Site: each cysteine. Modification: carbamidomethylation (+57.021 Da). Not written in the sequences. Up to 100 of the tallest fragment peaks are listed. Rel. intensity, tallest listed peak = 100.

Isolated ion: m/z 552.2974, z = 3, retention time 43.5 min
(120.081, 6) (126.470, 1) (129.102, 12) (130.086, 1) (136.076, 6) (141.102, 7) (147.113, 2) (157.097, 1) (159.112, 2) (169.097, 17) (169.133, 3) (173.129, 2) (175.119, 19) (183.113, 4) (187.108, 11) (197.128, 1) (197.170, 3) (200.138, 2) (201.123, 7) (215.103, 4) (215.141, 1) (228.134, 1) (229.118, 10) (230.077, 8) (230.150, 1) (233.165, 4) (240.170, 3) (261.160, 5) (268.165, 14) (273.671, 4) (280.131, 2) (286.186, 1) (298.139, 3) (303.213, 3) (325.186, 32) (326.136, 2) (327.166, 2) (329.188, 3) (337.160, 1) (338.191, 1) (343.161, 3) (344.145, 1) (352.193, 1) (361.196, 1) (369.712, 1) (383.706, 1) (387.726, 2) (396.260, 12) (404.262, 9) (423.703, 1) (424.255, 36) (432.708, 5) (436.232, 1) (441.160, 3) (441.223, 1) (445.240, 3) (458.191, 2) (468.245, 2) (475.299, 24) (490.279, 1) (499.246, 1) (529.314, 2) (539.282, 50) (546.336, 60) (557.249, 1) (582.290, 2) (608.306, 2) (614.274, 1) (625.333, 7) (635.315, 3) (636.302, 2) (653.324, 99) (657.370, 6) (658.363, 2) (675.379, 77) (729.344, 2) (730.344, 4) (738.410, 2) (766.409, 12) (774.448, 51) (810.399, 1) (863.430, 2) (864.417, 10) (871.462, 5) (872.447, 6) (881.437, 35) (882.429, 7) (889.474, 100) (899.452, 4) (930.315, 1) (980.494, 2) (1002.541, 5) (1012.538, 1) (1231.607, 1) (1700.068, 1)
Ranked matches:
#1 (pyro)-QPPFTVLDALSASGLR | very likely, 90%
Molecular formula: C75H119N19O23
Calculated monoisotopic mass: 1653.8726 Da
Share of listed intensity explained: 52%
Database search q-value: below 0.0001
Source protein: tRNA (guanine(26)-N(2))-dimethyltransferase (SMACR_01012, A0A8S8ZTR5)
Species: Sordaria macrospora
Neutral mass: 1653.870 Da
Order not fixed by the main ion series: Q1-P3, F4-V6, A9-L15
Fragment assignments: F immonium 120.08, internal TV-CO 173.13, y(1) 175.12, internal TV-H2O 183.11, internal TV 201.12, internal LD 229.12, y(8)++ 387.73, y(9)-H2O++ 436.23, y(9)++ 445.24, a(6) 625.33, b(6)-H2O 635.32, b(6)-NH3 636.30, b(6) 653.32, y(13)++ 675.38, b(7) 766.41, y(8) 774.45, b(8)-H2O 863.43, b(8)-NH3 864.42, y(9)-H2O 871.46, y(9)-NH3 872.45, b(8) 881.44, y(9) 889.47, y(10) 1002.54

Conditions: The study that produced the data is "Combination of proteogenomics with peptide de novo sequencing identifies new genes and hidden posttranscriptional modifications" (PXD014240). The material is from Sordaria macrospora. Mycelium ground in liquid nitrogen, buffer extraction, ethanol precipitation, trypsin or GluC digestion; fractionated peptides on Ultimate 3000 nanoLC with Q Exactive HF, or unfractionated on Orbitrap Fusion Lumos for label-free quantification and PRM; PEAKS searches. Conditions of this sample: strain: R19027 (wild type); genotype: wild type; genome: PRJNA391581; material: mycelium; time: 7 days; medium: BMM liquid medium; method: trypsin digestion, pH 8. Protease for the digest: trypsin.